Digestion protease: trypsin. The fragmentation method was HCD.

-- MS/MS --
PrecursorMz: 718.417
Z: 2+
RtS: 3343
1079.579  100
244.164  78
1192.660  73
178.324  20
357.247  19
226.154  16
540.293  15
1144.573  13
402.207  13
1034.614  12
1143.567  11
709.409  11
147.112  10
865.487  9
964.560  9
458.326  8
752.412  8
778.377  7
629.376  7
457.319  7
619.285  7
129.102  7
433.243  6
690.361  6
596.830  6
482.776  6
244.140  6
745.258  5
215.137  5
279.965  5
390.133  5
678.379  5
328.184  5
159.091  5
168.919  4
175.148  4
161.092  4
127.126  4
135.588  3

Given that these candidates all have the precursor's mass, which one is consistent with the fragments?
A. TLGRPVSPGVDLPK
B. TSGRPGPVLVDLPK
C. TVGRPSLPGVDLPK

B.

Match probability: 99%
Peak annotations: 147.112 is y1 | 244.164 is y2 | 357.247 is y3 | 1034.614 is y10 | 402.207 is b4 | 752.412 is b8 | 865.487 is b9 | 433.243 is b9^2 | 964.560 is b10 | 482.776 is b10^2 | 1079.579 is b11 | 540.293 is b11^2 | 1192.660 is b12 | 596.830 is b12^2 | 129.102 is y1-H2O | 226.154 is y2-H2O | 161.092 is a2 | 709.409 is parent-H2O^2 | 328.184 is internal LVD